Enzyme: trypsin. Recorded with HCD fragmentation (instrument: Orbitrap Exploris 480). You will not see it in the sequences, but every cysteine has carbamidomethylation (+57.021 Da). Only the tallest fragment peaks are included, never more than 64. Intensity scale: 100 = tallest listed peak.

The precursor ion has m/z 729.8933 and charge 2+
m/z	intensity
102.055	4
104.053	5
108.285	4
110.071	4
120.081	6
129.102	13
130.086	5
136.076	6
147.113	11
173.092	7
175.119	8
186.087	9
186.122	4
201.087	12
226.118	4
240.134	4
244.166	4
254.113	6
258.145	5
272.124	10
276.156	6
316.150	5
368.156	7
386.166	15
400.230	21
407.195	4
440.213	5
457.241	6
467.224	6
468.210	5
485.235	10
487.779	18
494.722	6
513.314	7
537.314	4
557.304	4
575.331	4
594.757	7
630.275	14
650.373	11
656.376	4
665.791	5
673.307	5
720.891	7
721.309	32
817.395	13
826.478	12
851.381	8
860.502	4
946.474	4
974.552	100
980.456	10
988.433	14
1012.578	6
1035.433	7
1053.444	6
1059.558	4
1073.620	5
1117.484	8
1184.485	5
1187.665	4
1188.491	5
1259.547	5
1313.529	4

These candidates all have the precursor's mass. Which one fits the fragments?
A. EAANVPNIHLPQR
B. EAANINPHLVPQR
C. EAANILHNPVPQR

Answer: A
Matched fragment ions of the b and y series: 15 for A, 9 for B and 9 for C.

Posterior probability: 99%
Peak identities: 974.552 y8; 400.230 y3; 487.779 y8 2+; 386.166 b4; 201.087 b2; 650.373 y5; 485.235 b5; 272.124 b3; 186.087 internal AN; 175.119 y1; 513.314 y4; 720.891 prec-H2O 2+; 368.156 b4-H2O; 173.092 a2; 467.224 b5-H2O; 457.241 a5; 254.113 b3-H2O; 468.210 b5-NH3; 1073.620 y9; 1187.665 y10; 1059.558 b10; 110.071 immonium H; 102.055 a1; 537.314 y9 2+; 226.118 internal PQ; 575.331 internal PNIHL; 946.474 b9
Probably mixed in: FNGQSVGIVANQPK, charge 2, m/z 729.89; its peaks: 147.113 y1; 244.166 y2; 557.304 y5; 656.376 y6; 826.478 y8; 1012.578 y10